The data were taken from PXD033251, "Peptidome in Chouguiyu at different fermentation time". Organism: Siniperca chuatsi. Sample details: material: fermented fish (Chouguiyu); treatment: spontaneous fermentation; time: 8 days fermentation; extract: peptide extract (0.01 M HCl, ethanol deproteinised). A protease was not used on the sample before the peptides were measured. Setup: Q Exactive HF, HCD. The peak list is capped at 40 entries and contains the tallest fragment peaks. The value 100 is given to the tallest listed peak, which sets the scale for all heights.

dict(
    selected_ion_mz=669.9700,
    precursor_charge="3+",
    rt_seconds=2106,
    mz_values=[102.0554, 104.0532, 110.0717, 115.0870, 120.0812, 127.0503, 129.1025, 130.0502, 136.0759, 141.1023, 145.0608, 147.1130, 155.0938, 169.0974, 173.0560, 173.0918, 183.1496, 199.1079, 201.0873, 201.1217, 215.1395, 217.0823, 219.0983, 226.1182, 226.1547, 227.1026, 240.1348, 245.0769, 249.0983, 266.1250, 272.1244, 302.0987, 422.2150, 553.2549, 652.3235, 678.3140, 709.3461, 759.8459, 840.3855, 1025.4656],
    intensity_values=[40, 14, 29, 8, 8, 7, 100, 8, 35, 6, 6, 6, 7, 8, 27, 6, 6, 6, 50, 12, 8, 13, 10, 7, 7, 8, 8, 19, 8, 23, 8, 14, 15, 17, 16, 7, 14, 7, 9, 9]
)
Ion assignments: 219.0983: y2 +EA, 266.1250: b2 +HQ, 422.2150: b4 +GV, 553.2549: b5 +M, 652.3235: b6 +V, 709.3461: b7 +G, 840.3855: b8 +M, 1025.4656: b10 +GQ, 678.3140: b13(2+) +KDS, 759.8459: b14(2+) +Y, 201.0873: y2-H2O, 249.0983: b2-NH3, 145.0608: GD-CO internal, 173.0560: GD internal, 217.0823: DE-CO internal, 245.0769: DE internal, 272.1244: VGD internal, 302.0987: GDE internal, 102.0554: E immonium, 104.0532: M immonium, 110.0717: H immonium, 136.0759: Y immonium
Best hit: HQGVMVGMGQKDSYVGDEA
Conf.: 99%
Modified residues: none | Molecular formula: C83H130N24O30S2 | Calculated mass: 2006.8826 Da | Precursor error: +2.8 ppm | Neutral mass: 2006.888 Da | Stretches of unproven order: H1-Q2, G3-V4, G9-Q10, K11-S13, V15-D17, E18-A19